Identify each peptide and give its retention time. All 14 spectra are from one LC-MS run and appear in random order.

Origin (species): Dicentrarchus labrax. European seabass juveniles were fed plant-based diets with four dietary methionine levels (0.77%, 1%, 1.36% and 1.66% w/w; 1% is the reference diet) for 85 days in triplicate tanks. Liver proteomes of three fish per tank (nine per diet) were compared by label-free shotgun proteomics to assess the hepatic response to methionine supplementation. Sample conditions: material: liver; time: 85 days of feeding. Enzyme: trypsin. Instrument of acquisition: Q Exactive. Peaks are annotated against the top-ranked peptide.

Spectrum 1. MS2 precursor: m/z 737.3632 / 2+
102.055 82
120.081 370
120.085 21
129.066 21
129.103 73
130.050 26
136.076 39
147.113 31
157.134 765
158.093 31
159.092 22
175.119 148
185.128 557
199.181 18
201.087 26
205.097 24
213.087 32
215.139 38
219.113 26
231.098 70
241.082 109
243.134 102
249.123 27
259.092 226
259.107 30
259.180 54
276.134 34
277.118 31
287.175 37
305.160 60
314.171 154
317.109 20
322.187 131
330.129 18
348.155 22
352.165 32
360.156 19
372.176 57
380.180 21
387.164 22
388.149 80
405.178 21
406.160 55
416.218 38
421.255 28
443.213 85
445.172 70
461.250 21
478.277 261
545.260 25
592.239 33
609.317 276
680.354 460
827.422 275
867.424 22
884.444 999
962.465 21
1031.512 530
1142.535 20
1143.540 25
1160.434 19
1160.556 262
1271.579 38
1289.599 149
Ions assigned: {"175.119": "y(1) +R", "322.187": "y(2) +F", "421.255": "y(3) +V", "478.277": "y(4) +G", "609.317": "y(5) +M", "680.354": "y(6) +A", "827.422": "y(7) +F", "884.444": "y(8) +G", "1031.512": "y(9) +F", "1160.556": "y(10) +E", "1289.599": "y(11) +E", "185.128": "b(2) +AL", "314.171": "b(3) +E", "443.213": "b(4) +E", "158.093": "y(1)-NH3", "305.160": "y(2)-NH3", "461.250": "y(4)-NH3", "867.424": "y(8)-NH3", "1142.535": "y(10)-H2O", "1271.579": "y(11)-H2O", "157.134": "a(2)", "205.097": "int. FG", "215.139": "int. LE-CO", "219.113": "int. FA", "231.098": "int. EE-CO", "241.082": "int. EE-H2O", "243.134": "int. LE", "249.123": "int. EF-CO", "259.092": "int. EE", "259.107": "int. EF-H2O", "276.134": "int. GFA", "277.118": "int. EF", "352.165": "int. FGF", "372.176": "int. LEE", "388.149": "int. EEF-H2O", "406.160": "int. EEF", "102.055": "imm. E", "120.081": "imm. F", "1143.540": "y(10)-H2O iso1"}
Leading candidate: ALEEFGFAMGVFR [very high, 99%]
RT: 140.5 min

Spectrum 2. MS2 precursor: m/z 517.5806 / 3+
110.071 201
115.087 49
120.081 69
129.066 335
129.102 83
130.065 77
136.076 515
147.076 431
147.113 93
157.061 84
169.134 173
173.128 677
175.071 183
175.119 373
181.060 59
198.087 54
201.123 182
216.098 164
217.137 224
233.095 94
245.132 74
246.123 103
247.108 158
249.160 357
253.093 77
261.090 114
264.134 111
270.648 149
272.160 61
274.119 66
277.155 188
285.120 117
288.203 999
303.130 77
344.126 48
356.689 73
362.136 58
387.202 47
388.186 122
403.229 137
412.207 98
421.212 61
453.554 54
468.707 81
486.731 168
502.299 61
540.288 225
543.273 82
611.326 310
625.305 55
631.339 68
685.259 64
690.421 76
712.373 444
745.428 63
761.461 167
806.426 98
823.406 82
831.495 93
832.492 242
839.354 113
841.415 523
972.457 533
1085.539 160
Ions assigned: {"175.119": "y(1) +R", "288.203": "y(2) +L", "403.229": "y(3) +D", "540.288": "y(4) +H", "270.648": "y(4)++", "611.326": "y(5) +A", "712.373": "y(6) +T", "356.689": "y(6)++", "841.415": "y(7) +E", "421.212": "y(7)++", "972.457": "y(8) +M", "486.731": "y(8)++", "1085.539": "y(9) +L", "543.273": "y(9)++", "175.071": "b(2) +SS", "303.130": "b(3) +Q", "839.354": "b(7)", "823.406": "y(7)-H2O", "412.207": "y(7)-H2O++", "157.061": "b(2)-H2O", "285.120": "b(3)-H2O", "147.076": "a(2)", "198.087": "int. SQ-H2O", "216.098": "int. SQ", "217.137": "int. LM-CO", "233.095": "int. ME-CO", "245.132": "int. LM", "249.160": "int. YL-CO", "253.093": "int. HD", "261.090": "int. ME", "277.155": "int. YL", "344.126": "int. MET-H2O", "362.136": "int. MET", "110.071": "imm. H", "136.076": "imm. Y"}
Leading candidate: SSQYLMETAHDLR [very high, 99%]
RT: 53.5 min

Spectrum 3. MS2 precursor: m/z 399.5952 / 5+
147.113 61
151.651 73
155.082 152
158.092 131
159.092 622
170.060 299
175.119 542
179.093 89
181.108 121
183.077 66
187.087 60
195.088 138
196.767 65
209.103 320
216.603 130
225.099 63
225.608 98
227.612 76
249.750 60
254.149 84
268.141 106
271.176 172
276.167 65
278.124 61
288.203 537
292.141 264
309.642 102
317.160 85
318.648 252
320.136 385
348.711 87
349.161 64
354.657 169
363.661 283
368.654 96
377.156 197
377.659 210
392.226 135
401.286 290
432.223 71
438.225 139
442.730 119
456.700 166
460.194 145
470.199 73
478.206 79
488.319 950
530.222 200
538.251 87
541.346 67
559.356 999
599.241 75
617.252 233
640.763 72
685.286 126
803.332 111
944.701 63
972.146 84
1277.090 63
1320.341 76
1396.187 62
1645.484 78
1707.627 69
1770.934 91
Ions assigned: {"175.119": "y(1) +R", "288.203": "y(2) +I", "401.286": "y(3) +I", "488.319": "y(4) +S", "559.356": "y(5) +A", "348.711": "y(6)++ +H", "392.226": "y(7)++ +S", "438.225": "y(11)+++", "158.092": "y(1)-NH3", "271.176": "y(2)-NH3", "541.346": "y(5)-H2O", "183.077": "b(2)-H2O", "320.136": "b(3)-H2O", "377.156": "b(4)-H2O", "478.206": "b(5)-H2O", "640.763": "b(11)-H2O++", "181.108": "int. AH-CO", "195.088": "int. HG", "209.103": "int. AH", "225.099": "int. SH", "530.222": "int. ERDE", "159.092": "imm. W"}
Leading candidate: EAHGTWERDESHASIIR [very high, 99%]
RT: 27.4 min

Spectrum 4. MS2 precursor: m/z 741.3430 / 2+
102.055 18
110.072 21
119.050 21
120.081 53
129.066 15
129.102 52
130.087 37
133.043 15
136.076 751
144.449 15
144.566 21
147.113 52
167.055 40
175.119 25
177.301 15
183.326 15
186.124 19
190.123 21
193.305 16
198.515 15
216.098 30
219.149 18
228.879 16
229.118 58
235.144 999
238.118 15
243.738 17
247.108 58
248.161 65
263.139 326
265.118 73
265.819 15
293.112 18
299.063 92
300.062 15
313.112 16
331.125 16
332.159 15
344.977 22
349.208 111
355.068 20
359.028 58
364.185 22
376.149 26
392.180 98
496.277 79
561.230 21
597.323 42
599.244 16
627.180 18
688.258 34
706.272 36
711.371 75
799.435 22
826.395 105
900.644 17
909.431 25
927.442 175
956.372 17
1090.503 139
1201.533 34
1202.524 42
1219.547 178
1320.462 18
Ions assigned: {"147.113": "y(1) +K", "248.161": "y(2) +T", "349.208": "y(3) +T", "496.277": "y(4) +F", "597.323": "y(5) +T", "711.371": "y(6) +N", "826.395": "y(7) +D", "927.442": "y(8) +T", "1090.503": "y(9) +Y", "1219.547": "y(10) +E", "263.139": "b(2) +YV", "392.180": "b(3) +E", "129.102": "y(1)-H2O", "130.087": "y(1)-NH3", "909.431": "y(8)-H2O", "1201.533": "y(10)-H2O", "1202.524": "y(10)-NH3", "235.144": "a(2)", "364.185": "a(3)", "216.098": "int. NT", "229.118": "int. VE", "247.108": "int. YT-H2O", "265.118": "int. YT", "293.112": "int. EY", "313.112": "int. TDN-H2O", "331.125": "int. TDN", "102.055": "imm. E", "120.081": "imm. F", "136.076": "imm. Y"}
Leading candidate: YVEYTDNTFTTK [very high, 99%]
RT: 56.9 min

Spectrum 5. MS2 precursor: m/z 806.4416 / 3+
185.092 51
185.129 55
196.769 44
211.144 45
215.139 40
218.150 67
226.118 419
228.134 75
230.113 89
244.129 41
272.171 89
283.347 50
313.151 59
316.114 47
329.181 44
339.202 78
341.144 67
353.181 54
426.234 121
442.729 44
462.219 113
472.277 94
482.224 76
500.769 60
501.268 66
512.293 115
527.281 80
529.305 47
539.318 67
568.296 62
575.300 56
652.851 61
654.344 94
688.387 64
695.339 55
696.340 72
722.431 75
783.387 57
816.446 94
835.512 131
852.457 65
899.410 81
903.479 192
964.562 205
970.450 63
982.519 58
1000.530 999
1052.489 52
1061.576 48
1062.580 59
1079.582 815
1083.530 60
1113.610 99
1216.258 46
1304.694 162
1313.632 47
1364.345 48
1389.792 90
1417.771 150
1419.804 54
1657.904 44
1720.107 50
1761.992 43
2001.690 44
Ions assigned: {"218.150": "y(2) +AK", "462.219": "y(4) +DE", "575.300": "y(5) +I", "688.387": "y(6) +L", "816.446": "y(8) +GA", "903.479": "y(9) +S", "1000.530": "y(10) +P", "500.769": "y(10)++", "1113.610": "y(11) +L", "228.134": "b(2) +VQ", "512.293": "b(4) +QR", "722.431": "b(6) +PL", "835.512": "b(7) +L", "964.562": "b(8) +E", "1079.582": "b(9) +D", "1304.694": "b(11) +PQ", "652.851": "b(11)++", "1417.771": "b(12) +L", "329.181": "y(3)-H2O", "982.519": "y(10)-H2O", "783.387": "y(15)-NH3++", "1061.576": "b(9)-H2O", "185.092": "int. PS", "185.129": "int. AL", "211.144": "int. PL", "226.118": "int. PQ", "313.151": "int. PSGA", "316.114": "int. DEA", "339.202": "int. PQL", "341.144": "int. DPQ", "426.234": "int. QLPS", "539.318": "int. PSGALI", "568.296": "int. PLLED", "501.268": "y(10)++ iso1", "1062.580": "b(9)-H2O iso1"}
Leading candidate: VQQRPLLEDPQLPSGALIDEAK [very high, 99%]
RT: 96.3 min

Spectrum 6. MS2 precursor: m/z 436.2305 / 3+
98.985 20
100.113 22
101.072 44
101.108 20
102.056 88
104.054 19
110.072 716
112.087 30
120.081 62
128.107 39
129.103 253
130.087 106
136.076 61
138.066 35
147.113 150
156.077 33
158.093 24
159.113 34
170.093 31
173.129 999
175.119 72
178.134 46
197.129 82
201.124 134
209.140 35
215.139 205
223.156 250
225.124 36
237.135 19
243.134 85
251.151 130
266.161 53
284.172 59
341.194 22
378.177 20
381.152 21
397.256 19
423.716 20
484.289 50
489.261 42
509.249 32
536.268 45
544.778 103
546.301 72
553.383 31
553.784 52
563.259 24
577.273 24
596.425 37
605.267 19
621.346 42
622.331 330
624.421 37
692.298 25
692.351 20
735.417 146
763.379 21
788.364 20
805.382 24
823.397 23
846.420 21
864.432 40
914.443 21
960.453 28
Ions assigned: {"147.113": "y(1) +K", "284.172": "y(2) +H", "397.256": "y(3) +L", "484.289": "y(4) +S", "621.346": "y(5) +H", "864.432": "y(7) +EN", "489.261": "y(8)++ +L", "553.784": "y(9)++ +E", "201.124": "b(2) +SL", "823.397": "b(7)", "129.103": "y(1)-H2O", "130.087": "y(1)-NH3", "266.161": "y(2)-H2O", "846.420": "y(7)-H2O", "423.716": "y(7)-H2O++", "544.778": "y(9)-H2O++", "805.382": "b(7)-H2O", "173.129": "a(2)", "215.139": "int. LE-CO", "223.156": "int. LH-CO", "225.124": "int. LE-H2O", "243.134": "int. LE", "251.151": "int. LH", "381.152": "int. ENH", "101.108": "imm. K", "102.056": "imm. E", "110.072": "imm. H"}
Leading candidate: SLELENHSLHK [very high, 99%]
RT: 23.6 min

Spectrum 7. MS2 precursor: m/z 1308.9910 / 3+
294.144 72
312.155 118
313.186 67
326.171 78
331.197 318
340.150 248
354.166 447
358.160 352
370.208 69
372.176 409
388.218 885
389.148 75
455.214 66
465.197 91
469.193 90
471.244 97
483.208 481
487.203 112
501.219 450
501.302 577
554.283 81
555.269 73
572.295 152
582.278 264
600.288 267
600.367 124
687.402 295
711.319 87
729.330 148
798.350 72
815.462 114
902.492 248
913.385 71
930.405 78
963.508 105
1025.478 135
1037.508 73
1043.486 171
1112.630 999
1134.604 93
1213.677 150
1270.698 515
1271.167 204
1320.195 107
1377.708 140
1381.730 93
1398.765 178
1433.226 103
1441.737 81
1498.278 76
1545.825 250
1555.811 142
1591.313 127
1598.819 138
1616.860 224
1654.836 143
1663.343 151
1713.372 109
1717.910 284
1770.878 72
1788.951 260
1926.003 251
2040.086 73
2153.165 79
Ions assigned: {"331.197": "y(3) +PSK", "388.218": "y(4) +G", "501.302": "y(5) +L", "600.367": "y(6) +V", "687.402": "y(7) +S", "815.462": "y(8) +Q", "902.492": "y(9) +S", "1112.630": "y(11) +PL", "1213.677": "y(12) +T", "1270.698": "y(13) +G", "1398.765": "y(14) +Q", "1545.825": "y(15) +F", "1616.860": "y(16) +A", "1717.910": "y(17) +T", "1788.951": "y(18) +A", "1926.003": "y(19) +H", "963.508": "y(19)++", "1320.195": "y(25)++", "1377.708": "y(26)++ +D", "1441.737": "y(27)++ +Q", "1498.278": "y(28)++ +L", "1598.819": "y(30)++ +SN", "1663.343": "y(31)++ +E", "372.176": "b(3) +ELE", "501.219": "b(4) +E", "600.288": "b(5) +V", "729.330": "b(6) +E", "930.405": "b(8) +SN", "1043.486": "b(9) +L", "313.186": "y(3)-H2O", "370.208": "y(4)-H2O", "1381.730": "y(14)-NH3", "1433.226": "y(27)-NH3++", "1654.836": "y(31)-NH3++", "354.166": "b(3)-H2O", "483.208": "b(4)-H2O", "582.278": "b(5)-H2O", "711.319": "b(6)-H2O", "798.350": "b(7)-H2O", "913.385": "b(8)-NH3", "1025.478": "b(9)-H2O", "572.295": "a(5)", "340.150": "int. EEV-H2O", "358.160": "int. EEV", "389.148": "int. C(cam)LD", "471.244": "int. LEEV", "487.203": "int. EEVE"}
Leading candidate: ELEEVESNLQDVC(cam)LDLLHATAFQGTPLSQSVLGPSK [very high, 99%]
RT: 145.9 min

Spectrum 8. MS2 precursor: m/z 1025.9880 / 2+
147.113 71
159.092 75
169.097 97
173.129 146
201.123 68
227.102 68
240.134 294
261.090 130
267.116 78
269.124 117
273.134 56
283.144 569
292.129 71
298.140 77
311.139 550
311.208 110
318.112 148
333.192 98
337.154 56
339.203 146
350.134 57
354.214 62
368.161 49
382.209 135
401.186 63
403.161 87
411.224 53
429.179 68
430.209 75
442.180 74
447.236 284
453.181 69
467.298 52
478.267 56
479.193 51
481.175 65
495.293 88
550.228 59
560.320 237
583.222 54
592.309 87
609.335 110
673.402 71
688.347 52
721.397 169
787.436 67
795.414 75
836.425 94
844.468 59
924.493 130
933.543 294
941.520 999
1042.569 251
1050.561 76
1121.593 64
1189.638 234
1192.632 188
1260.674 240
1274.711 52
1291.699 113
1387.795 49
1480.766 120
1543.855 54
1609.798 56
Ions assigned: {"147.113": "y(1) +K", "333.192": "y(2) +W", "447.236": "y(3) +N", "560.320": "y(4) +L", "673.402": "y(5) +L", "844.468": "y(7) +GN", "941.520": "y(8) +P", "1042.569": "y(9) +T", "1189.638": "y(10) +F", "1260.674": "y(11) +A", "1480.766": "y(13) +GY", "1609.798": "y(14) +E", "311.139": "b(2) +FY", "442.180": "b(3) +M", "430.209": "y(3)-NH3", "924.493": "y(8)-NH3", "283.144": "a(2)", "261.090": "int. ME", "269.124": "int. PGN", "292.129": "int. GYA", "318.112": "int. MEG", "350.134": "int. EGY", "382.209": "int. PGNL", "481.175": "int. YMEG", "495.293": "int. PGNLL", "609.335": "int. PGNLLN", "159.092": "imm. W"}
Leading candidate: FYMEGYAFTPGNLLNWK [very high, 99%]
RT: 144.6 min

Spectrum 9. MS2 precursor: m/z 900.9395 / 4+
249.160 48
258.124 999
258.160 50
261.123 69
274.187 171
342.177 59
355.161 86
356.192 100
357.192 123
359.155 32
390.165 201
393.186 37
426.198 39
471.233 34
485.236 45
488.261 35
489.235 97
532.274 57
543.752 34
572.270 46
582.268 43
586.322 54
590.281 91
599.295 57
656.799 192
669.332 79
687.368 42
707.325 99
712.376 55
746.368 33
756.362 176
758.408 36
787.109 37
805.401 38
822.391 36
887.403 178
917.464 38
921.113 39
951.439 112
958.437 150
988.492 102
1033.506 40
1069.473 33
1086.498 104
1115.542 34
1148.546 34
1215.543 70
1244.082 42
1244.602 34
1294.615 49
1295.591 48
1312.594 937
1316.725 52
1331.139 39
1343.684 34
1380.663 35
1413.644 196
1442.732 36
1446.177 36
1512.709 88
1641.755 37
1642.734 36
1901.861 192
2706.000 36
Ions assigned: {"274.187": "y(2) +VR", "532.274": "y(4) +EE", "669.332": "y(5) +H", "756.362": "y(6) +S", "887.403": "y(7) +M", "958.437": "y(8) +A", "1086.498": "y(9) +Q", "543.752": "y(9)++", "1215.543": "y(10) +E", "1312.594": "y(11) +P", "656.799": "y(11)++", "1413.644": "y(12) +T", "707.325": "y(12)++", "1512.709": "y(13) +V", "1641.755": "y(14) +E", "1901.861": "y(16) +PY", "951.439": "y(16)++", "1115.542": "y(19)++ +SKL", "1244.082": "y(22)++ +GEA", "1294.615": "y(23)++ +T", "1380.663": "y(25)++ +TA", "258.124": "b(2) +AW", "357.192": "b(3) +V", "471.233": "b(4) +N", "599.295": "b(5) +Q", "712.376": "b(6) +L", "1069.473": "y(9)-NH3", "582.268": "b(5)-NH3", "261.123": "int. PY", "342.177": "int. VNQ", "355.161": "int. PEQ", "356.192": "int. NQL", "359.155": "int. ATGE", "390.165": "int. PYE", "426.198": "int. PEQA", "485.236": "int. NQLE", "489.235": "int. PYEV", "590.281": "int. PYEVT"}
Leading candidate: AWVNQLETATGEASKLPYEVTPEQAMSHEEVR [very high, 99%]
RT: 114.0 min

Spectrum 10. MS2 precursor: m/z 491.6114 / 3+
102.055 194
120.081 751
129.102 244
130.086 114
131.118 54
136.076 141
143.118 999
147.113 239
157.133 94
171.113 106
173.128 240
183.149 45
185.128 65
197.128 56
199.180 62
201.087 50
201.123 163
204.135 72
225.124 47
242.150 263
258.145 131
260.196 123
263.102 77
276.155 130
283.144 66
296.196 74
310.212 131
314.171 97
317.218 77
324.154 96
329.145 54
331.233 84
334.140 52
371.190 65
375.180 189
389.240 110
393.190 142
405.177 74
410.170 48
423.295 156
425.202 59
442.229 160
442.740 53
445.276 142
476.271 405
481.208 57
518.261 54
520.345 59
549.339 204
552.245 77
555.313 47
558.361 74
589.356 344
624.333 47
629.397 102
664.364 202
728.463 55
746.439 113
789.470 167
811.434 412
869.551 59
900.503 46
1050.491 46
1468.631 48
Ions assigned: {"147.113": "y(1) +K", "276.155": "y(2) +E", "389.240": "y(3) +L", "476.271": "y(4) +S", "589.356": "y(5) +L", "789.470": "y(7) +SL", "242.150": "b(2) +LQ", "371.190": "b(3) +E", "442.229": "b(4) +A", "555.313": "b(5) +I", "129.102": "y(1)-H2O", "130.086": "y(1)-NH3", "258.145": "y(2)-H2O", "900.503": "y(8)-H2O", "225.124": "b(2)-NH3", "425.202": "b(4)-NH3", "314.171": "int. EAI", "329.145": "int. QEA", "102.055": "imm. E"}
Leading candidate: LQEAIESLLSLEK [very high, 99%]
RT: 123.9 min

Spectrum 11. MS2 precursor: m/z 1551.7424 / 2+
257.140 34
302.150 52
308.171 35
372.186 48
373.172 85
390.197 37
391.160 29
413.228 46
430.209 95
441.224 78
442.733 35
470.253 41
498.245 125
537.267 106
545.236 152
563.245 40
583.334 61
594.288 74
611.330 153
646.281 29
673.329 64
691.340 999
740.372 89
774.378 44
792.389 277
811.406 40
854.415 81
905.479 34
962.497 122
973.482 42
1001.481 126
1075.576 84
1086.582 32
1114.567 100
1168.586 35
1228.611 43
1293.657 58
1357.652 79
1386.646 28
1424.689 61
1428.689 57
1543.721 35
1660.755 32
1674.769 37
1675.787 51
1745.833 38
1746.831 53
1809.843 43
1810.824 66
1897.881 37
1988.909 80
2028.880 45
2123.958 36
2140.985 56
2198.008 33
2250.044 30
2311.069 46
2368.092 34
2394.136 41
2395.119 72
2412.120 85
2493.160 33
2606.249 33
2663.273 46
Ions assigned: {"390.197": "y(3) +QDK", "537.267": "y(4) +F", "594.288": "y(5) +G", "691.340": "y(6) +P", "792.389": "y(7) +T", "905.479": "y(8) +L", "962.497": "y(9) +G", "1075.576": "y(10) +L", "1293.657": "y(12) +SM", "1424.689": "y(13) +M", "1745.833": "y(16) +ASY", "1988.909": "y(18) +NE", "441.224": "b(4)", "498.245": "b(5) +G", "611.330": "b(6) +I", "740.372": "b(7) +E", "854.415": "b(8) +N", "1001.481": "b(9) +F", "1114.567": "b(10) +I", "1228.611": "b(11) +N", "1357.652": "b(12) +E", "1428.689": "b(13) +A", "2140.985": "b(19)", "2198.008": "b(20) +G", "2311.069": "b(21) +L", "2412.120": "b(22) +T", "372.186": "y(3)-H2O", "373.172": "y(3)-NH3", "673.329": "y(6)-H2O", "774.378": "y(7)-H2O", "2123.958": "b(19)-NH3", "2394.136": "b(22)-H2O", "2395.119": "b(22)-NH3", "413.228": "a(4)", "470.253": "a(5)", "583.334": "a(6)", "973.482": "a(9)", "302.150": "int. PGF", "308.171": "int. HGI", "391.160": "int. ENF", "430.209": "int. PGFQ", "545.236": "int. PGFQD", "1746.831": "y(16) iso1"}
Leading candidate: GVFHGIENFINEASYMSMLGLTPGFQDK [very high, 99%]
RT: 147.1 min

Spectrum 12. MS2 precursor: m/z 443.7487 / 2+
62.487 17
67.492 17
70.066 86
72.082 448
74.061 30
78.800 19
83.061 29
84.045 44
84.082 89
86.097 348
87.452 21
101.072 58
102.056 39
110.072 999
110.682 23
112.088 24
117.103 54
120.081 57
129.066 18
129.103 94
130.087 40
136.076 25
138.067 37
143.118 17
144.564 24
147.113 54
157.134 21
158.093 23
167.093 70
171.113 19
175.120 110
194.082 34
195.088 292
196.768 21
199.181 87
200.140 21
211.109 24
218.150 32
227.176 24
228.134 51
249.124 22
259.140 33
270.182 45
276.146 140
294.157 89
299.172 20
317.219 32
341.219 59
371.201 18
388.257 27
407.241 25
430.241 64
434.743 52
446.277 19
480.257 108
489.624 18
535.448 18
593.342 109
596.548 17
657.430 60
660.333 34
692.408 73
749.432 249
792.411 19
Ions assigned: {"175.120": "y(1) +R", "480.257": "y(4) +GFT", "593.342": "y(5) +I", "692.408": "y(6) +V", "749.432": "y(7) +G", "195.088": "b(2) +HG", "294.157": "b(3) +V", "407.241": "b(4) +I", "158.093": "y(1)-NH3", "259.140": "y(2)-NH3", "276.146": "b(3)-H2O", "167.093": "a(2)", "434.743": "precursor-H2O++", "143.118": "int. IG-CO", "171.113": "int. IG", "249.124": "int. FT", "270.182": "int. GVI", "72.082": "imm. V", "74.061": "imm. T", "86.097": "imm. L/I", "110.072": "imm. H", "112.088": "imm. R-NH3", "120.081": "imm. F"}
Leading candidate: HGVIGFTR [very high, 99%]
RT: 28.7 min

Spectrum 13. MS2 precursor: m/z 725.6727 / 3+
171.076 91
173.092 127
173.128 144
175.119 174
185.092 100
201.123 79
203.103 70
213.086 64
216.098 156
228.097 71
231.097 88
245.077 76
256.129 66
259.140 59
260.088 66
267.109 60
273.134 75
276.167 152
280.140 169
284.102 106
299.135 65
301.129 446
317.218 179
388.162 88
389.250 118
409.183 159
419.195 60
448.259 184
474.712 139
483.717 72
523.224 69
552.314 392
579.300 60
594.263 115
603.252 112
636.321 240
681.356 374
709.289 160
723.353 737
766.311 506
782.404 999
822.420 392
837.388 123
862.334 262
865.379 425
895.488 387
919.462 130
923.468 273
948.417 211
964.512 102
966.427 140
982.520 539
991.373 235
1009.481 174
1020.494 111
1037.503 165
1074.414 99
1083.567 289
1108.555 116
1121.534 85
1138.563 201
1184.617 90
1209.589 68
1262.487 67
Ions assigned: {"317.218": "y(3) +GLK", "448.259": "y(4) +M", "579.300": "y(5) +M", "636.321": "y(6) +G", "723.353": "y(7) +S", "822.420": "y(8) +V", "923.468": "y(9) +T", "1037.503": "y(10) +N", "1138.563": "y(11) +T", "1209.589": "y(12) +A", "280.140": "b(3) +AAH", "409.183": "b(4) +E", "523.224": "b(6) +GG", "594.263": "b(7) +A", "709.289": "b(8) +D", "766.311": "b(9) +G", "865.379": "b(10) +V", "966.427": "b(11) +T", "483.717": "b(11)++", "1020.494": "y(10)-NH3", "1121.534": "y(11)-NH3", "948.417": "b(11)-H2O", "474.712": "b(11)-H2O++", "837.388": "a(10)", "173.092": "int. TA", "173.128": "int. VT-CO", "201.123": "int. VT", "216.098": "int. TN", "267.109": "int. HE"}
Leading candidate: AAHEGGADGVTATNTVSGMMGLK [high, 90%]
RT: 74.2 min

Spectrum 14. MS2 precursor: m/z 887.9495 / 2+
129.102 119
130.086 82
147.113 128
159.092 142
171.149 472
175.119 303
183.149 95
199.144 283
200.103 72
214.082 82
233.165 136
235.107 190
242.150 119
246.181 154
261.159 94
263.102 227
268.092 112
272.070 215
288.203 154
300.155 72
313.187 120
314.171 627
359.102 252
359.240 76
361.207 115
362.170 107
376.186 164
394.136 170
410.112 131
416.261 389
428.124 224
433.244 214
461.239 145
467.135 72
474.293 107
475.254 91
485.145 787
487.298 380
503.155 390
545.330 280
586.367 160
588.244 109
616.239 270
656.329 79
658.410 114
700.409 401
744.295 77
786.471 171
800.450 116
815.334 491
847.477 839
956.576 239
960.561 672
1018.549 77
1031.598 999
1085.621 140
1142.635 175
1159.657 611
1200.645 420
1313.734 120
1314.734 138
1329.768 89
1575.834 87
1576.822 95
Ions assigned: {"175.119": "y(1) +R", "288.203": "y(2) +I", "359.240": "y(3) +A", "416.261": "y(4) +G", "487.298": "y(5) +A", "586.367": "y(6) +V", "700.409": "y(7) +N", "847.477": "y(8) +F", "960.561": "y(9) +L", "1031.598": "y(10) +A", "1159.657": "y(11) +Q", "1329.768": "y(13) +GL", "272.070": "b(2) +(pyro)-QC(cam)", "359.102": "b(3) +S", "503.155": "b(5) +SG", "616.239": "b(6) +L", "744.295": "b(7) +Q", "815.334": "b(8) +A", "1142.635": "y(11)-NH3", "428.124": "b(4)-H2O", "485.145": "b(5)-H2O", "588.244": "a(6)", "200.103": "int. QA", "233.165": "int. LF-CO", "242.150": "int. LQ", "261.159": "int. LF", "313.187": "int. LQA"}
Leading candidate: (pyro)-QC(cam)SSGLQALFNVAGAIR [very high, 99%]
RT: 148.5 min